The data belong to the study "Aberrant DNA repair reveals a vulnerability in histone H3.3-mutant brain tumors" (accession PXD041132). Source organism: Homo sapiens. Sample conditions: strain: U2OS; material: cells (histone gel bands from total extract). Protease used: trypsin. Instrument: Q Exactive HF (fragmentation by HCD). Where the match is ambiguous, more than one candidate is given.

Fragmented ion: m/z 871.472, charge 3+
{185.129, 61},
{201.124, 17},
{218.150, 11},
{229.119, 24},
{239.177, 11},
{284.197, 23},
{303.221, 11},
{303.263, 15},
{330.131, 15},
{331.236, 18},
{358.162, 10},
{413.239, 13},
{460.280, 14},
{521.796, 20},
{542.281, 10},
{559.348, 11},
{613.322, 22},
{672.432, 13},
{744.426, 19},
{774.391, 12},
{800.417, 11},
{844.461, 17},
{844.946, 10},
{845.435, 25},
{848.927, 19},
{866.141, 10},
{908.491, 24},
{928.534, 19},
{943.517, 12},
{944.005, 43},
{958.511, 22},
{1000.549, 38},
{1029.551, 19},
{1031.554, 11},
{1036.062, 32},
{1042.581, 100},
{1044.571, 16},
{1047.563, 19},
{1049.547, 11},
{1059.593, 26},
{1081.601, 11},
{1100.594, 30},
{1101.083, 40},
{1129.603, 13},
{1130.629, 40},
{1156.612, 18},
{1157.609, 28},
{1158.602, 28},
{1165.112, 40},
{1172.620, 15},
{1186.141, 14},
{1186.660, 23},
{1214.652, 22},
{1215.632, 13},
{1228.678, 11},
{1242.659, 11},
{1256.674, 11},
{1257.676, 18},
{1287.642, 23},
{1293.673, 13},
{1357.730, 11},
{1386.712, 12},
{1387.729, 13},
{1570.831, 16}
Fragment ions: y2 (218.15), y3 (331.24), y4 (460.28), y5 (559.35), y6 (672.43), y10 (1042.58), y10++ (521.80), y11 (1157.61), y12 (1256.67), y15++ (844.46), y16++ (908.49), y17++ (944.01), y18++ (1000.55), y19++ (1036.06), y20++ (1100.59), y21++ (1165.11), y22++ (1214.65), b2 (185.13), b3 (284.20), b4 (413.24), b5 (542.28), b6 (613.32), b10 (1081.60), b11 (1228.68), b14 (1570.83), y2-NH3 (201.12), y21-NH3++ (1156.61), VE internal (229.12), EEA internal (330.13), VEE internal (358.16)
Top candidate: ALVEEALAQRFQVDPSGEIVELAK (prob. 0.99)
PTMs: none; Elemental formula: C116H190N30O38; Theoretical neutral mass: 2611.3857 Da; Matched intensity: 55%; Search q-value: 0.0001; From protein: MYG1 exonuclease (MYG1, Q9HB07); Residues: 244-267; Precursor neutral mass: 2611.394 Da